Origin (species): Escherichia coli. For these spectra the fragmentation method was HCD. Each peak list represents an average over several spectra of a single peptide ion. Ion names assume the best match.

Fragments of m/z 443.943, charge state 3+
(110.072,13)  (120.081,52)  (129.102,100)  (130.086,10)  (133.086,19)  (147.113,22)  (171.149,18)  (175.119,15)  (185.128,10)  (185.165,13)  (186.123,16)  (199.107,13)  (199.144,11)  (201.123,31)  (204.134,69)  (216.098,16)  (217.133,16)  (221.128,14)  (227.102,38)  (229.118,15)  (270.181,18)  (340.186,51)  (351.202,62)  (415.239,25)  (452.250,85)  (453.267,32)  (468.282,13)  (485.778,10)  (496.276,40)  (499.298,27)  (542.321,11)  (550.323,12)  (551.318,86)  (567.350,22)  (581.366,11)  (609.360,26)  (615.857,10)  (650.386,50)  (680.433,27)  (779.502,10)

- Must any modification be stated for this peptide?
  No, none to report.

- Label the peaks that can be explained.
  147.11  y1
204.13  y2
351.20  y3
452.25  y4
551.32  y5
650.39  y6
567.35  b5
680.43  b6
779.50  b7
129.10  y1-H2O
130.09  y1-NH3
186.12  y2-H2O
550.32  b5-NH3
171.15  internal VV-CO
199.11  internal PE-CO
199.14  internal VV
201.12  internal VT
227.10  internal PE
340.19  internal PEL
453.27  internal PELL
468.28  internal KPEL
120.08  imm(F)

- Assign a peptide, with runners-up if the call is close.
  VKPELLVVTFGK - high, 99%

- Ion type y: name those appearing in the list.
  y1, y2, y3, y4, y5 and y6.

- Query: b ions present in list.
  b5, b6 and b7.